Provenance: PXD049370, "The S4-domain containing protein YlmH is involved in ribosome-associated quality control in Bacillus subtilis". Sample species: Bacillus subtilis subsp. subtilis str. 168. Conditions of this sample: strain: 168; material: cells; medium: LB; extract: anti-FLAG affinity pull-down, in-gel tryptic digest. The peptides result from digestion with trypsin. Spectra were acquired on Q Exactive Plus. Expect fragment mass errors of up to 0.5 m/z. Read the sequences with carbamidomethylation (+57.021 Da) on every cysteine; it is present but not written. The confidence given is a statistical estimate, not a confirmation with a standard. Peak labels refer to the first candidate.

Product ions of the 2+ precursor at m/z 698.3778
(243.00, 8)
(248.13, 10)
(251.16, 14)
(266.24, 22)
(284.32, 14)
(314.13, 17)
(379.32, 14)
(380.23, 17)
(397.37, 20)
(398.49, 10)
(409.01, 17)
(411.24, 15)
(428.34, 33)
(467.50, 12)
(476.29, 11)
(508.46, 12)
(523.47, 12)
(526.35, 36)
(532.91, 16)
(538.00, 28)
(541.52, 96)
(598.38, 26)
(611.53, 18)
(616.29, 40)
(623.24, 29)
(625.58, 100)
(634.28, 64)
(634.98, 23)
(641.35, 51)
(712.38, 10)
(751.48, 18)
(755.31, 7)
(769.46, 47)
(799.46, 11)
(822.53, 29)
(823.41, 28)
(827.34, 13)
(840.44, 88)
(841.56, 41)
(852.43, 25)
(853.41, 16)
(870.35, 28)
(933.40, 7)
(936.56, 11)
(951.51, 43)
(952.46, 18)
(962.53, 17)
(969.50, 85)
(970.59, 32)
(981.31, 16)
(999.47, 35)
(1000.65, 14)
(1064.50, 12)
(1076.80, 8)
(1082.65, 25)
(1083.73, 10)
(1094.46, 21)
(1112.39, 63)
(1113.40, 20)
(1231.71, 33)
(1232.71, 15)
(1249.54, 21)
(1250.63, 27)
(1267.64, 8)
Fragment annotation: 266.24 [y2-H2O], 314.13 [b3], 379.32 [y3-H2O], 380.23 [y3-NH3], 397.37 [y3], 526.35 [y4], 598.38 [y10++], 625.58 [b11++], 634.28 [y11++], 641.35 [y5], 755.31 [b7], 769.46 [y6], 840.44 [y7], 841.56 [y7 isotope], 852.43 [b8-H2O], 870.35 [b8], 969.50 [y8], 970.59 [y8 isotope], 999.47 [b9], 1000.65 [b9 isotope], 1082.65 [y9], 1083.73 [y9 isotope], 1231.71 [b11-H2O], 1232.71 [b11-H2O isotope]
Best match: EALLEAKDEIHK (prob. 0.99)
Modifications: none
Molecular formula: C61H102N16O21
Precursor error: +0.4 ppm
Share of listed intensity explained: 50%
Bond coverage: 10 of 11
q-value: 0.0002
Taxon: Bacillus subtilis
Order not fixed by the main ion series: I10-H11